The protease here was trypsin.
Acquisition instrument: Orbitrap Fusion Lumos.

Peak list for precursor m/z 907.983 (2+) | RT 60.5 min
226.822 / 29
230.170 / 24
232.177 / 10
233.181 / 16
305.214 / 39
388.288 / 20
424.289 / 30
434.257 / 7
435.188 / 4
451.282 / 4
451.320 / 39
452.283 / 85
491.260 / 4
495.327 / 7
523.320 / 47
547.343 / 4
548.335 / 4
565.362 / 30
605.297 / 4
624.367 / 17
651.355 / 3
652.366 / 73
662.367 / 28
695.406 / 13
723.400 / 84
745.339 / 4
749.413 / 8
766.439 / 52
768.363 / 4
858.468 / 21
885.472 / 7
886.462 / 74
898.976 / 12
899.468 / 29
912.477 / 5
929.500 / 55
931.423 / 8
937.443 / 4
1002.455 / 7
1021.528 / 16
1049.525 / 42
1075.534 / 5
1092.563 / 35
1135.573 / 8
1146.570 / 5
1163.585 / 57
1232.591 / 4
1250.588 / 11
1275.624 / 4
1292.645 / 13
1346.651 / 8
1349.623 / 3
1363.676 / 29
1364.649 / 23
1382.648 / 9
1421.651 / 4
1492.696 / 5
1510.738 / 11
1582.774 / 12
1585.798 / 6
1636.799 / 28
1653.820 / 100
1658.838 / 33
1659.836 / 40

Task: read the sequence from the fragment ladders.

Precursor at m/z 907.983 and 2+, hence neutral mass 1813.951 Da.

From the C-terminus, the y series, with water plus one proton (19.018) as its origin:
y1 451.320: +432.302 = K(+304.21)
y2 565.362: +114.042 = N
y4 766.439: +201.077 = possibly N + S (order not shown)
y5 929.500: +163.061 = Y
y6 1092.563: +163.063 = Y
y8 1292.645: +200.082 = possibly A + E (order not shown)
y9 1363.676: +71.031 = A
Difference between MH+ and the last y ion: 451.28 = F with the terminal +304.21

The b series goes from the N-terminus, and its starting value is a proton (1.007):
b1 452.283: +451.276 = F with the terminal +304.21
b2 523.320: +71.037 = A
b3 652.366: +129.046 = E
b4 723.400: +71.034 = A
b5 886.462: +163.062 = Y
b6 1049.525: +163.063 = Y
b 1364.649: +315.124 = possibly E + W (order not shown)
Going from the last b ion to the whole peptide (MH+ minus water): 432.30 = K(+304.21)

So far the sequence reads [TMTpro]-FAEAYY[201.077]NK[TMTpro], with masses in place of the unread parts.

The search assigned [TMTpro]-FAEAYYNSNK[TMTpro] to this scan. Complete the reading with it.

201.077: NS, 201.075 by calculation
Calculated mass 1813.950 Da; observed 1813.951 Da.

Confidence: secure, 99%
Labelled peaks: 305.214 is whole tag, 424.289 is a1, 435.188 is int. AEAY, 451.320 is y1, 452.283 is b1, 495.327 is a2, 523.320 is b2, 548.335 is y2-17, 565.362 is y2, 624.367 is a3, 652.366 is b3, 695.406 is a4, 723.400 is b4, 749.413 is y4-17, 766.439 is y4, 858.468 is a5, 886.462 is b5, 898.976 is prec-18^2, 899.468 is prec-17^2, 912.477 is y5-17, 929.500 is y5, 1021.528 is a6, 1049.525 is b6, 1075.534 is y6-17, 1092.563 is y6, 1146.570 is y7-17, 1232.591 is b8-18, 1275.624 is y8-17, 1292.645 is y8, 1363.676 is y9, 1364.649 is b9